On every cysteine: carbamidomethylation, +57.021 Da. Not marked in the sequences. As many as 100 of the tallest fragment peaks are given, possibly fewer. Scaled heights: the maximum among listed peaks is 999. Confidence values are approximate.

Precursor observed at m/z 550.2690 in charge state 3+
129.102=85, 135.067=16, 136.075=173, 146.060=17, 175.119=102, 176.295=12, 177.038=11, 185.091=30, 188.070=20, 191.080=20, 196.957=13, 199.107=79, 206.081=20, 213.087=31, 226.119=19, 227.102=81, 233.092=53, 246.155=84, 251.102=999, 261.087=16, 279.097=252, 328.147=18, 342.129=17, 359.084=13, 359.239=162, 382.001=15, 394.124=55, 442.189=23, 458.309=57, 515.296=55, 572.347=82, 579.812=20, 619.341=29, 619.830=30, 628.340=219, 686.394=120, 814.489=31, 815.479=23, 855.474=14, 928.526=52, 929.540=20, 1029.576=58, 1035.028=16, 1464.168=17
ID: DYDPETNKNNVLAR
How sure: secure
Modifications: none
Elemental formula: C69H109N21O26
Precursor mass error: -0.1 ppm
Backbone bonds with an ion: 12 of 13
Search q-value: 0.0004
Order not fixed by the main ion series: D1-Y2
Fragment ions: y1 at 175.119 | y2 at 246.155 | y3 at 359.239 | y4 at 458.309 | y5 at 572.347 | y6 at 686.394 | y7 at 814.489 | y8 at 928.526 | y9 at 1029.576 | y9++ at 515.296 | y10++ at 579.812 | y11++ at 628.340 | b2 at 279.097 | b3 at 394.124 | y11-H2O++ at 619.341 | y11-NH3++ at 619.830 | b2-H2O at 261.087 | a2 at 251.102 | int DP-CO at 185.091 | int PE-CO at 199.107 | int DP at 213.087 | int PE at 227.102 | int PET at 328.147 | int DPE at 342.129 | int PETN at 442.189 | immonium Y at 136.075

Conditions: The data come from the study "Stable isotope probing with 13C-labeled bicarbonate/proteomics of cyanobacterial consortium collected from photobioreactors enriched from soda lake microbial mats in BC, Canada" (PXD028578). The sample was taken from Phormidium sp. OSCR. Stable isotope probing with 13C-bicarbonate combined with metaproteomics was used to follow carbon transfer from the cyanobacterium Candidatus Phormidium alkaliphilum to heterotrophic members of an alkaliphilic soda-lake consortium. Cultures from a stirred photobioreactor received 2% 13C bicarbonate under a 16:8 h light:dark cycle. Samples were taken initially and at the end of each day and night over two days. Sample conditions: material: cell pellet; treatment: 13C-bicarbonate (2% 13C); setting: stirred photobioreactor, 16:8 h light:dark. Enzyme used for proteolysis: trypsin. MS/MS on Q Exactive, fragmentation by HCD.